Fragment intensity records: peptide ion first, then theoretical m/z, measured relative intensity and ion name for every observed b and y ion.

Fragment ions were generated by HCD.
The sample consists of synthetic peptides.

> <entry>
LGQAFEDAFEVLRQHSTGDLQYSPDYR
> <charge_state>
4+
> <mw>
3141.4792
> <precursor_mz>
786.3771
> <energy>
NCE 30
mass/charge	intensity [%]	ion
171.113	18	b2
175.119	6	y1
275.635	13	y4++
299.171	42	b3
319.151	6	y5++
338.182	100	y2
370.208	14	b4
400.682	1	y6++
453.209	3	y3
517.277	2	b5
550.262	37	y4
637.294	45	y5
701.318	1	y12++
701.336	1	b19+++
761.346	2	b7
769.847	2	y13++
794.721	2	y20+++
800.357	62	y6
833.063	3	y21+++
876.077	6	y22+++
911.927	4	y15++
914.952	2	b16++
925.100	18	y23+++
928.416	19	y7
948.779	20	y24+++
965.476	1	b17++
968.469	7	y16++
1010.472	9	y26+++
1018.003	7	y17++
1041.500	12	y8
1051.500	7	b19++
1082.525	7	y18++
1108.043	6	b20++
1156.059	9	y19++
1172.072	7	b21++
1191.577	5	y20++
1213.548	6	y10
1249.091	7	y21++
1313.612	6	y22++
1314.596	12	y11
1387.146	3	y23++
1401.628	5	y12
END

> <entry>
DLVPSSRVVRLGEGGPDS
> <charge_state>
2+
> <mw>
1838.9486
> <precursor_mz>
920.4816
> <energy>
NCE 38
mass/charge	intensity [%]	ion
106.050	1	y1
221.077	2	y2
229.118	100	b2
318.130	29	y3
328.187	9	b3
375.151	7	y4
432.173	6	y5
555.325	8	b10++
611.867	1	b11++
618.237	3	y7
621.333	4	y12++
640.378	4	b12++
664.849	4	y13++
704.899	25	b13++
708.365	2	y14++
731.321	3	y8
733.410	5	b14++
755.405	5	b7
756.892	29	y15++
761.920	6	b15++
806.426	7	y16++
810.447	34	b16++
854.473	6	b8
862.968	74	y17++
867.960	92	b17++
887.422	7	y9
953.541	3	b9
986.490	6	y10
1085.559	8	y11
END

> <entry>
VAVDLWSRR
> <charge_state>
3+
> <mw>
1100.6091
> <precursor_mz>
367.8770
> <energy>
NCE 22
mass/charge	intensity [%]	ion
171.113	9	b2
175.119	1	y1
209.630	1	y3++
270.181	1	b3
302.669	1	y4++
331.220	1	y2
359.211	13	y5++
385.208	1	b4
416.725	10	y6++
418.252	1	y3
466.259	76	y7++
501.778	100	y8++
604.331	1	y4
717.415	1	y5
832.442	1	y6
END

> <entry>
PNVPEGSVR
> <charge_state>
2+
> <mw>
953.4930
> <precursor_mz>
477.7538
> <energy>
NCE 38
mass/charge	intensity [%]	ion
175.119	17	y1
212.103	100	b2
311.171	10	b3
322.672	7	y6++
418.241	16	y4
547.283	10	y5
644.336	94	y6
743.405	14	y7
857.448	15	y8
END

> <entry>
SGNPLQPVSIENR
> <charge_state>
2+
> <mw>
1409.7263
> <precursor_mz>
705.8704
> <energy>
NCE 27
mass/charge	intensity [%]	ion
145.061	1	b2
175.119	1	y1
259.104	5	b3
289.162	3	y2
356.156	6	b4
407.725	1	y7++
418.204	3	y3
469.241	9	b5
471.754	2	y8++
531.289	2	y4
576.822	29	y10++
597.299	18	b6
618.321	6	y5
633.844	2	y11++
694.352	1	b7
717.389	2	y6
793.420	1	b8
814.442	100	y7
942.500	21	y8
1055.584	4	y9
1152.637	7	y10
END

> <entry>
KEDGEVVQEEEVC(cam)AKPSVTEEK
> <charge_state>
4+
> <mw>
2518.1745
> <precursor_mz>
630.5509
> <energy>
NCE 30
mass/charge	intensity [%]	ion
147.113	6	y1
258.145	8	b2
276.155	9	y2
329.656	2	b6++
373.172	3	b3
379.190	5	b7++
395.203	4	y7++
405.198	3	y3
416.548	1	y11+++
430.193	1	b4
459.251	2	y8++
494.769	2	y9++
506.246	5	y4
507.741	2	b9++
559.236	31	b5
574.784	22	y10++
588.277	2	y15+++
605.314	2	y5
609.953	1	b16+++
621.300	4	y16+++
624.319	21	y11++
658.304	100	b6
688.840	18	y12++
692.346	1	y6
753.361	30	y13++
757.373	34	b7
789.399	32	y7
817.883	45	y14++
881.912	27	y15++
885.431	6	b8
914.425	2	b16++
917.494	6	y8
931.446	3	y16++
988.531	5	y9
1014.474	3	b9
1148.562	9	y10
1247.630	2	y11
END

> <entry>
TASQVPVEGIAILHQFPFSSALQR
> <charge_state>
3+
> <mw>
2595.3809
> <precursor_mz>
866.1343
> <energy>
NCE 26
mass/charge	intensity [%]	ion
173.092	4	b2
175.119	1	y1
388.183	6	b4
487.251	8	b5
892.994	3	y16++
905.484	4	y8
957.515	3	y17++
1007.049	1	y18++
1052.552	2	y9
1055.576	100	y19++
1105.110	11	y20++
1169.139	1	y21++
1180.611	1	y10
1212.655	7	y22++
1317.670	3	y11
1430.754	1	y12
END

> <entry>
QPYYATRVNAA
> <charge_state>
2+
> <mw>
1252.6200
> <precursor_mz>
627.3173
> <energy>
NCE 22
mass/charge	intensity [%]	ion
161.092	32	y2
226.119	11	b2
275.135	17	y3
374.203	21	y4
433.230	14	y8++
514.762	62	y9++
530.305	37	y5
582.793	13	b10++
631.352	82	y6
702.389	100	y7
865.453	42	y8
1028.516	41	y9
END